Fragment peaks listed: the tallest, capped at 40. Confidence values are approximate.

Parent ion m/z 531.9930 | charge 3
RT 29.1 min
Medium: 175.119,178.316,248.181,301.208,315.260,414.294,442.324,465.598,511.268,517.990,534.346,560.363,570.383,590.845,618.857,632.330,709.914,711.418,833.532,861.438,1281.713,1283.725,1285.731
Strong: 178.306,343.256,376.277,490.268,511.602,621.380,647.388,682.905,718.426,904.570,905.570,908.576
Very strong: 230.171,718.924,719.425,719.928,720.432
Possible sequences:
#1 [TMT6plex]-ALC[Carbamidomethyl]TGEK[TMT6plex]K[TMT6plex] | 90%
Chemical formula: C61[13C]12H127N14[15N]3O19S
Mass error: +2.7 ppm
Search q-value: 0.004
Neutral mass: 1592.957 Da
Fragment matches: whole tag 230.171, b1 301.208, y1 376.277, b2 414.294, y6++ 590.845, y7++ 647.388, b6 861.438

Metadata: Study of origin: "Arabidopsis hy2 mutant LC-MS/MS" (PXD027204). The sample was prepared from Arabidopsis thaliana. enzyme=trypsin. Peptides were fragmented with HCD and the spectra were recorded on Orbitrap Fusion Lumos.